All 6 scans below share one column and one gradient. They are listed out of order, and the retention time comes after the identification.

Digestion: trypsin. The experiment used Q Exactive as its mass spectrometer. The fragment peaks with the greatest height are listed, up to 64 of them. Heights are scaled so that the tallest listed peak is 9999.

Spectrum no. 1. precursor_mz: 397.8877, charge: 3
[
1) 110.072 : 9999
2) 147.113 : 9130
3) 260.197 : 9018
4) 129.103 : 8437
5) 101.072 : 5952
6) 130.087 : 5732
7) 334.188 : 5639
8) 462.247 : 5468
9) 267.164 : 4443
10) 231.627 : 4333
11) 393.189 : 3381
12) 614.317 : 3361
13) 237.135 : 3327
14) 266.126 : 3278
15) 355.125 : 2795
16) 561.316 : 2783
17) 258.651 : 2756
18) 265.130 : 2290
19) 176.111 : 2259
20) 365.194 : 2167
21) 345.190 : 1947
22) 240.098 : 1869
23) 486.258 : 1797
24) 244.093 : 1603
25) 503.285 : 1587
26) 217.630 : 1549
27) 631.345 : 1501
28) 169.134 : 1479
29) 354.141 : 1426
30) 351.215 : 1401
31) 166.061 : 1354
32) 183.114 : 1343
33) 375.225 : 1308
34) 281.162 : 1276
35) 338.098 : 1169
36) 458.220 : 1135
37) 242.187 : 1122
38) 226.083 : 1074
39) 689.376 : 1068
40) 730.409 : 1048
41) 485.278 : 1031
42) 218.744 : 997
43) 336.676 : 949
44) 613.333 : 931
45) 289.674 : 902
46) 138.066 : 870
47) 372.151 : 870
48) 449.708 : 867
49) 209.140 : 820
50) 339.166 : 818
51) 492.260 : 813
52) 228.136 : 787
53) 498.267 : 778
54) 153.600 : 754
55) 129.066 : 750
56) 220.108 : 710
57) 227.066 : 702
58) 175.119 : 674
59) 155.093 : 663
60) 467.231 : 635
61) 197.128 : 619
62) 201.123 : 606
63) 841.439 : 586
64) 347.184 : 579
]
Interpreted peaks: 147.113 [y1+ +K], 260.197 [y2+ +L], 375.225 [y3+ +D], 503.285 [y4+ +Q], 631.345 [y5+ +Q], 730.409 [y6+ +V], 498.267 [y8++ +HQ], 197.128 [b2+ +PV], 334.188 [b3+ +H], 462.247 [b4+ +Q], 231.627 [b4++], 561.316 [b5+ +V], 281.162 [b5++], 689.376 [b6+ +Q], 345.190 [b6++], 129.103 [y1-H2O+], 130.087 [y1-NH3+], 242.187 [y2-H2O+], 485.278 [y4-H2O+], 486.258 [y4-NH3+], 613.333 [y5-H2O+], 614.317 [y5-NH3+], 841.439 [y7-NH3+], 336.676 [b6-NH3++], 458.220 [b8-NH3++], 169.134 [a2+], 209.140 [internal VH-CO], 228.136 [internal QV], 237.135 [internal VH], 244.093 [internal QD], 266.126 [internal HQ], 365.194 [internal VHQ], 372.151 [internal QQD], 101.072 [Q immonium], 110.072 [H immonium]
Proposed peptide: PVHQVQQDLK, 99%
Recorded at 16.1 min

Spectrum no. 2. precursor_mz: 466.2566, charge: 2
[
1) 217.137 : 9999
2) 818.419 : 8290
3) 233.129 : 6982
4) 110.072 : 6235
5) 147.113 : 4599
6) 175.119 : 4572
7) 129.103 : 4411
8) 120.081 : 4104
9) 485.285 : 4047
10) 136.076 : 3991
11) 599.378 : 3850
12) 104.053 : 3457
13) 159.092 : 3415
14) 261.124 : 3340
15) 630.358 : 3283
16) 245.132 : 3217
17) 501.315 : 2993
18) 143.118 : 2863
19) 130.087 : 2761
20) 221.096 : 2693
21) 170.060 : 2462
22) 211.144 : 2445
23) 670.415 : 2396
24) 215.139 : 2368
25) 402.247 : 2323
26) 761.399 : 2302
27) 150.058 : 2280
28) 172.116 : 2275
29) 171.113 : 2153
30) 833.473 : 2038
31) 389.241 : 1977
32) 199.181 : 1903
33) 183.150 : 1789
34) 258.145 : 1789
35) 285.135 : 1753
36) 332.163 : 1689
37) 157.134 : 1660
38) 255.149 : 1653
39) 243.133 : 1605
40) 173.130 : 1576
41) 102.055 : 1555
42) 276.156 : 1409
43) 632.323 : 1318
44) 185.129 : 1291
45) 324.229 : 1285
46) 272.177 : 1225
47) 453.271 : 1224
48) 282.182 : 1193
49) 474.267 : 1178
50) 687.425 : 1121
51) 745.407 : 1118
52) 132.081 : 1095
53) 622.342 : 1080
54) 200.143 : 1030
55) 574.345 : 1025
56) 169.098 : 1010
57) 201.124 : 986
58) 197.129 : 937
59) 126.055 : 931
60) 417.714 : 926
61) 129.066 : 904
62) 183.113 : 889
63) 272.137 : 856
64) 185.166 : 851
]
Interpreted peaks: 175.119 [y1+ +R], 402.247 [y3+ +LN], 501.315 [y4+ +V], 630.358 [y5+ +E], 761.399 [y6+ +M], 818.419 [y7+ +G], 171.113 [b2+ +IG], 272.137 [y2-NH3+], 143.118 [a2+], 102.055 [E immonium], 104.053 [M immonium]
Proposed peptide: IGMEVLNR, 99%
Recorded at 29.0 min

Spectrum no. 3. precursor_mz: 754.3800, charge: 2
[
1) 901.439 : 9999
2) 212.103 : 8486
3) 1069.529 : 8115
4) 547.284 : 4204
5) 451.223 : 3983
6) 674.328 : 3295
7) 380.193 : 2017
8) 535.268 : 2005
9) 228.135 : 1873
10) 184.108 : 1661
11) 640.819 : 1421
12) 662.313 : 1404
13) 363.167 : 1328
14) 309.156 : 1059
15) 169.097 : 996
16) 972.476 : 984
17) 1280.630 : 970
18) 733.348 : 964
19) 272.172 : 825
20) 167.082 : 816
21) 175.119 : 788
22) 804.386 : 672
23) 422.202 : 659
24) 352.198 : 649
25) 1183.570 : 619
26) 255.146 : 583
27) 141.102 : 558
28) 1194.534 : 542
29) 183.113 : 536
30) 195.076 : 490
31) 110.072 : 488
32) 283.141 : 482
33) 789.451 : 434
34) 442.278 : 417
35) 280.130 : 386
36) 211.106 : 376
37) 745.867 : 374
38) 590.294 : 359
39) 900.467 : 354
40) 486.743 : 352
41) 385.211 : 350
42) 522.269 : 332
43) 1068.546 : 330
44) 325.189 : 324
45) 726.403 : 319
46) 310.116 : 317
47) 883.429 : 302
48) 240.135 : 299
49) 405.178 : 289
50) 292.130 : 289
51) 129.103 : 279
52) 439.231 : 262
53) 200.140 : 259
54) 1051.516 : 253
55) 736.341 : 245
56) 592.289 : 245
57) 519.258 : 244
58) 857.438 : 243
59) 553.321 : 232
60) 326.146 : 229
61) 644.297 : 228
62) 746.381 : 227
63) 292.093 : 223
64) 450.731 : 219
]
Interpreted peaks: 175.119 [y1+ +R], 272.172 [y2+ +P], 547.284 [y5+ +SST], 662.313 [y6+ +N[Deamidated]], 733.348 [y7+ +A], 804.386 [y8+ +A], 901.439 [y9+ +P], 451.223 [y9++], 972.476 [y10+ +A], 486.743 [y10++], 1069.529 [y11+ +P], 535.268 [y11++], 1183.570 [y12+ +N], 592.289 [y12++], 1280.630 [y13+ +P], 640.819 [y13++], 228.135 [b2+ +LN], 325.189 [b3+ +P], 439.231 [b4+ +N], 255.146 [y2-NH3+], 644.297 [y6-H2O+], 883.429 [y9-H2O+], 1051.516 [y11-H2O+], 211.106 [b2-NH3+], 422.202 [b4-NH3+], 519.258 [b5-NH3+], 590.294 [b6-NH3+], 200.140 [a2+], 745.867 [prec-NH3++], 141.102 [internal PA-CO], 169.097 [internal PA], 184.108 [internal NP-CO], 212.103 [internal NP], 240.135 [internal APA], 283.141 [internal NPA], 309.156 [internal PNP], 326.146 [internal NPN], 380.193 [internal PNPA]
Proposed peptide: LNPNPAPAAN[Deamidated]SSTPR, 99%
Recorded at 19.2 min

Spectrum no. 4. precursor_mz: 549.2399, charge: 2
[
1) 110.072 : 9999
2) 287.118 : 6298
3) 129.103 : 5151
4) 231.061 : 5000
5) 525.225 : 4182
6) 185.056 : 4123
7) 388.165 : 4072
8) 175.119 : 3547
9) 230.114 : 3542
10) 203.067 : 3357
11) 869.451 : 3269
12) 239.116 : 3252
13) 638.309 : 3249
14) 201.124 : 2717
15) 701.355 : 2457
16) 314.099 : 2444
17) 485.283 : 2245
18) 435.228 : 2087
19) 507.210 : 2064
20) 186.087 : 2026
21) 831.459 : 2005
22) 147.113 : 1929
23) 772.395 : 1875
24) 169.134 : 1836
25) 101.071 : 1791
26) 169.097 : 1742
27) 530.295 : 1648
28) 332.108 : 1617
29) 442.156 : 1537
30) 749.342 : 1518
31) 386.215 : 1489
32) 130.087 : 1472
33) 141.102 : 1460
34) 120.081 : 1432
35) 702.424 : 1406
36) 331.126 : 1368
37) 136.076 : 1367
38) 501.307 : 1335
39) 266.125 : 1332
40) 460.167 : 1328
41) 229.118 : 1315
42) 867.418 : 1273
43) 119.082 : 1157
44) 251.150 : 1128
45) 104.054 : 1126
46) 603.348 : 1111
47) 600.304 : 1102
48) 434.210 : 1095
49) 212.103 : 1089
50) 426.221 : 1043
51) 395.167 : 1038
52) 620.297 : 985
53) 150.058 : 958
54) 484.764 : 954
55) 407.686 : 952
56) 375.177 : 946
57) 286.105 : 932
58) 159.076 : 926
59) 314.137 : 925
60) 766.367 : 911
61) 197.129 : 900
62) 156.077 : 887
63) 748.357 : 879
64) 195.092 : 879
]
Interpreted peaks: 150.058 [y1+ +M], 287.118 [y2+ +H], 388.165 [y3+ +T], 525.225 [y4+ +H], 638.309 [y5+ +I], 766.367 [y6+ +Q], 867.418 [y7+ +T], 434.210 [y7++], 231.061 [b2+ +DD], 332.108 [b3+ +T], 460.167 [b4+ +Q], 507.210 [y4-H2O+], 620.297 [y5-H2O+], 748.357 [y6-H2O+], 749.342 [y6-NH3+], 375.177 [y6-NH3++], 314.099 [b3-H2O+], 442.156 [b4-H2O+], 203.067 [a2+], 212.103 [internal TQ-H2O], 230.114 [internal TQ], 239.116 [internal HT], 251.150 [internal IH], 101.071 [Q immonium], 104.054 [M immonium], 110.072 [H immonium]
Proposed peptide: DDTQIHTHM, 99%
Recorded at 18.4 min

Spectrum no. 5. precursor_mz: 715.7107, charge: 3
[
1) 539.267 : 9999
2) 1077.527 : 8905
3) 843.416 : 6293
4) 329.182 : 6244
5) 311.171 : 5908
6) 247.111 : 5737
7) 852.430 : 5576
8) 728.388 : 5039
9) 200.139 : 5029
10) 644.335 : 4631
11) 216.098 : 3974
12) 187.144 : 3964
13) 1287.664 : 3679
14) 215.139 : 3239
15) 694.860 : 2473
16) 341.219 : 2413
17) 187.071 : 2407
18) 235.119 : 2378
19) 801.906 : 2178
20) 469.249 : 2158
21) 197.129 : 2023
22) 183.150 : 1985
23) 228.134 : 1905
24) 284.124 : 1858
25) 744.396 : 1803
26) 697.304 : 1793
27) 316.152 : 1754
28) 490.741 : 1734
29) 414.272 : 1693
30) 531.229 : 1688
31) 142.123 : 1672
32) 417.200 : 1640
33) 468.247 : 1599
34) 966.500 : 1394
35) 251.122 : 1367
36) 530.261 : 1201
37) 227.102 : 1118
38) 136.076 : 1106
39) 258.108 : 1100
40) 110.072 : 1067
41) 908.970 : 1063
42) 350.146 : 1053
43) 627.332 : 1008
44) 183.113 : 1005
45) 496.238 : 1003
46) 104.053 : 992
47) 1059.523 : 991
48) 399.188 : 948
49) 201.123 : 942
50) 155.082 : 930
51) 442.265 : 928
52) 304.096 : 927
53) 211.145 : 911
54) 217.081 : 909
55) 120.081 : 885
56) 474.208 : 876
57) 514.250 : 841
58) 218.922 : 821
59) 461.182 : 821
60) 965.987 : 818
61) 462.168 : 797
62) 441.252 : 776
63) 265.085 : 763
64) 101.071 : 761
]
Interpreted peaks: 341.219 [y3+ +PPK], 728.388 [y6+ +GC[Propionamide]R], 843.416 [y7+ +N[Deamidated]], 490.741 [y8++ +H], 1077.527 [y9+ +P], 539.267 [y9++], 1287.664 [y11+ +PI], 644.335 [y11++], 694.860 [y12++ +T], 744.396 [y13++ +V], 801.906 [y14++ +D], 852.430 [y15++ +T], 908.970 [y16++ +I], 965.987 [y17++ +N], 215.139 [b2+ +IT], 329.182 [b3+ +N], 442.265 [b4+ +I], 197.129 [b2-H2O+], 311.171 [b3-H2O+], 187.144 [a2+], 414.272 [a4+], 183.113 [internal VT-H2O], 183.150 [internal PI-CO], 200.139 [internal NI-CO], 201.123 [internal VT], 211.145 [internal PI], 216.098 [internal TN], 217.081 [internal TD], 228.134 [internal NI], 235.119 [internal PH], 316.152 [internal TDV], 350.146 [internal PHN[Deamidated]], 417.200 [internal TDVT], 110.072 [H immonium]
Proposed peptide: ITNITDVTPIPHN[Deamidated]GC[Propionamide]RPPK, 99%
Recorded at 28.3 min

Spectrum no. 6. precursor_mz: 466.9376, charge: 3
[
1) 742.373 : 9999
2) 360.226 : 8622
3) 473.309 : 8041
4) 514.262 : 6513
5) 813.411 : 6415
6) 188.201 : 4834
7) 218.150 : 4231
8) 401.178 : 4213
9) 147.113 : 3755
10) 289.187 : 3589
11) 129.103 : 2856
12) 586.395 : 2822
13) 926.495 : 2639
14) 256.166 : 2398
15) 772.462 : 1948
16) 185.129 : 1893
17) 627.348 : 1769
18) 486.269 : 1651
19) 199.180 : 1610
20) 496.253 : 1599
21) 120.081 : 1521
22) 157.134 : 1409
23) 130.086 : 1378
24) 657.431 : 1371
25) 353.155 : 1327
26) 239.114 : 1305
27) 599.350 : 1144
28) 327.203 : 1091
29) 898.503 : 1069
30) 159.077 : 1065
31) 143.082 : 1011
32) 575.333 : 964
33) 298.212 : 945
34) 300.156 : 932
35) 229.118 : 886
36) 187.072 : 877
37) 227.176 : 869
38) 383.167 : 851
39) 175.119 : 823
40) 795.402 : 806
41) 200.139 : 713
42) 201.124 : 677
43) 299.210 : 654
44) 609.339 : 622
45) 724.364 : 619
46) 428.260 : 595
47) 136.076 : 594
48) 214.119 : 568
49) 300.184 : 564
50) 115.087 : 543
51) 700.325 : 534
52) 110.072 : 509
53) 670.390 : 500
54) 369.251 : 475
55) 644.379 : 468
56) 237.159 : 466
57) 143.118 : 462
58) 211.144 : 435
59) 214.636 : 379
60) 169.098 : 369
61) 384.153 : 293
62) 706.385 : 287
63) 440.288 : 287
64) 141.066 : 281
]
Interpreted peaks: 147.113 [y1+ +K], 218.150 [y2+ +A], 289.187 [y3+ +A], 360.226 [y4+ +A], 473.309 [y5+ +I], 237.159 [y5++], 586.395 [y6+ +L], 657.431 [y7+ +A], 772.462 [y8+ +D], 401.178 [b3+ +ERD], 514.262 [b4+ +L], 627.348 [b5+ +L], 742.373 [b6+ +D], 813.411 [b7+ +A], 926.495 [b8+ +L], 129.103 [y1-H2O+], 130.086 [y1-NH3+], 200.139 [y2-H2O+], 201.124 [y2-NH3+], 383.167 [b3-H2O+], 384.153 [b3-NH3+], 496.253 [b4-H2O+], 609.339 [b5-H2O+], 724.364 [b6-H2O+], 795.402 [b7-H2O+], 486.269 [a4+], 599.350 [a5+], 898.503 [a8+], 115.087 [internal AA-CO], 143.082 [internal AA], 157.134 [internal AL-CO], 159.077 [internal DA-CO], 185.129 [internal AL], 187.072 [internal DA], 199.180 [internal LL-CO], 214.119 [internal AAA], 227.176 [internal LL], 229.118 [internal DL], 256.166 [internal IAA], 298.212 [internal ALI], 300.156 [internal LDA], 327.203 [internal IAAA], 369.251 [internal ALIA]
Proposed peptide: ERDLLDALIAAAK, 99%
Recorded at 53.9 min